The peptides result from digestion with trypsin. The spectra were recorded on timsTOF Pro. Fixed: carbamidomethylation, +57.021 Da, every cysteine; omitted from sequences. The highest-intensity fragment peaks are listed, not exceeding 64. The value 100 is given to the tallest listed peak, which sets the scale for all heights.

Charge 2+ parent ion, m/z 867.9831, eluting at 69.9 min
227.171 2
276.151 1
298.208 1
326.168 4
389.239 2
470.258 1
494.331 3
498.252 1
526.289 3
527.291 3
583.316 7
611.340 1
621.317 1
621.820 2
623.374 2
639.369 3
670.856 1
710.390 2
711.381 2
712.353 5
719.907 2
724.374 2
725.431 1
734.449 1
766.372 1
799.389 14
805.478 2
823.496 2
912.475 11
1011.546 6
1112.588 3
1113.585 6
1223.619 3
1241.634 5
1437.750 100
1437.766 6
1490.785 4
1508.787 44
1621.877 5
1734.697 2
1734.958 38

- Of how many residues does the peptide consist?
  16 residues long.

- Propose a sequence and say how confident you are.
    ILAPVETVLSEGHLEK (99%)

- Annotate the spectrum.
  {"y2": 276.15, "y3": 389.24, "y4": 526.29, "y5": 583.32, "y6": 712.35, "y7": 799.39, "y8": 912.48, "y9": 1011.55, "y10": 1112.59, "y11": 1241.63, "y11(2+)": 621.32, "y12(2+)": 670.86, "y13": 1437.77, "y14": 1508.79, "y15": 1621.88, "b2": 227.17, "b3": 298.21, "b5": 494.33, "b6": 623.37, "b8": 823.50, "y11-18": 1223.62, "y13-18(2+)": 710.39, "y14-18": 1490.79, "b8-18": 805.48, "precursor": 1734.96, "internal PVE": 326.17, "internal PVETVL": 639.37, "y11(2+) 13C": 621.82}

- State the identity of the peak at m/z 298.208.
  It is b3 at m/z 298.208: the first 3 residues (ILA), charge 1+.

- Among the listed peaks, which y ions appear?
  y2, y3, y4, y5, y6, y7, y8, y9, y10, y11, y12, y13, y14 and y15.